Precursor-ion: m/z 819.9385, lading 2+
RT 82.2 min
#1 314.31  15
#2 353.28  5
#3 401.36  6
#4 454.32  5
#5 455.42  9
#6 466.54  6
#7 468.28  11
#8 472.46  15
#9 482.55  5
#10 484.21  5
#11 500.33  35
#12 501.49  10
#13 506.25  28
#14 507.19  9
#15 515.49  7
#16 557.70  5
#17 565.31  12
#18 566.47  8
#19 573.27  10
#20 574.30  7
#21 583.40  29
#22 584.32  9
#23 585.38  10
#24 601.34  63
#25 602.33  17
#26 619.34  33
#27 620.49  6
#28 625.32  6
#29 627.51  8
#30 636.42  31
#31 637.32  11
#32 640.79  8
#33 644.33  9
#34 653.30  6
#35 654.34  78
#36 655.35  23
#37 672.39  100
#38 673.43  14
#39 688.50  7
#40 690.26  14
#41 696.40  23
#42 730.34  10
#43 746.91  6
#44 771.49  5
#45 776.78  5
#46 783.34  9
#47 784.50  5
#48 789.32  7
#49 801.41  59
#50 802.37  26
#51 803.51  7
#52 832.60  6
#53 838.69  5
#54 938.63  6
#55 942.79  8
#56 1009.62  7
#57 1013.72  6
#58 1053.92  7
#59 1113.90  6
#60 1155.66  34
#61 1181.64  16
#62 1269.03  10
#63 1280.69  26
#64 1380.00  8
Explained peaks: 353.28 (b_3-H2O); 484.21 (b_4); 515.49 (y_6); 625.32 (y_7-H2O); 730.34 (y_8); 801.41 (y_9); 802.37 (y_9 iso1); 1155.66 (y_12); 1181.64 (b_11); 1280.69 (b_12)
Putative peptide: ELQLPEQASQGVVLGA (confidence 0.98)
Formula: C71H119N19O25 | Calculated monoisotopic mass: 1637.8625 Da | Error: -0.0 ppm | Bond coverage: 6 of 15 | Source protein: Lipoprotein (MXAN_4900, Q1D2R6) | Residues: 53-68 | Neutral mass: 1637.862 Da

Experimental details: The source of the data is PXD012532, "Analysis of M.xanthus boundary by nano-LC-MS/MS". Species sampled: Myxococcus xanthus DK 1622. Proteomics of Myxococcus xanthus colony boundaries formed between wild-type DK1622 and the incompatible immunity mutant ΔMXAN_0049 on agar plates. Cells from the boundary zone are compared with cells from non-boundary interaction zones (DK1622 against DK1622 and ΔMXAN_0049 against ΔMXAN_0049), with three biological replicates each. Sample details: strain: DK1622; material: colony cells from interaction zone; medium: CTT agar (1.5%); pairing: wild type with wild type (non-boundary); genotype: wild type. The peptides result from digestion with trypsin. Spectra from LTQ Orbitrap Velos, fragmentation method CID. The fragment scans are low resolution (about ±0.5 m/z).